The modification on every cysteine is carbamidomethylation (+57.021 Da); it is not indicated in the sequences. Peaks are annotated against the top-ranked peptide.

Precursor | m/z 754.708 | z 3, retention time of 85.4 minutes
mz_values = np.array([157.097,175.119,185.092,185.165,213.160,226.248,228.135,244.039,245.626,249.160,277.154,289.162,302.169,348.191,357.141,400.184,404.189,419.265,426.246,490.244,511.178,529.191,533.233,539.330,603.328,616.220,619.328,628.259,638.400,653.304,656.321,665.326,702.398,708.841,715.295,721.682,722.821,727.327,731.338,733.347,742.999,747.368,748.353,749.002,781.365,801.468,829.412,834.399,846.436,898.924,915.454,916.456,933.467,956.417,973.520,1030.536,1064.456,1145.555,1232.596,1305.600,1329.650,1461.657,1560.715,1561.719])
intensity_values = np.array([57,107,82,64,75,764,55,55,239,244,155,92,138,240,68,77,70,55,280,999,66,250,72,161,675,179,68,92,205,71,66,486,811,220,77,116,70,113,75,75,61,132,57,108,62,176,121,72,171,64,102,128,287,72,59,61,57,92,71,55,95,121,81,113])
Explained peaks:
mz,ion
490.244,y4
702.398,y6
603.328,y5
665.326,y13²⁺
933.467,b9
426.246,y4-CH4SO
529.191,internal PSN(deam)GGD
249.160,a2
348.191,b3
245.626,y4²⁺
708.841,y14²⁺
638.400,y6-CH4SO
801.468,y7
846.436,b8
539.330,y5-CH4SO
277.154,b2
302.169,y5²⁺
747.368,b7
829.412,b8-NH3
1461.657,b15
1561.719,b16 isotope
175.119,y1
915.454,b9-H2O
1329.650,y13
1145.555,y11
185.092,internal SP
1560.715,b16
400.184,internal VGNE
213.160,internal VL
1232.596,b12
357.141,internal PSN(deam)G
656.321,y13-H2O²⁺
185.165,internal VL-CO
1030.536,b10
973.520,y9
157.097,internal VG
228.135,internal AVG
Assignment: YIAVGNEVSPSN(deam)GGDVVLPAM(ox)R 0.98
Chemical formula: C97H156N26O34S
Bonds covered: 14 of 21
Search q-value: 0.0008
Measured neutral mass: 2261.102 Da

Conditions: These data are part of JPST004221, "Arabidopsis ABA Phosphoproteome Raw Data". Sampled organism(s): Arabidopsis thaliana. The sample: strain: Col-0; genotype: wild type; material: root; treatment: abscisic acid (ABA); dose: 50 µM; time: 0 min; extract: phosphopeptide enrichment (HAMMOC). The proteins underwent trypsin digestion. The instrument in this experiment was Q Exactive; ions were fragmented by HCD.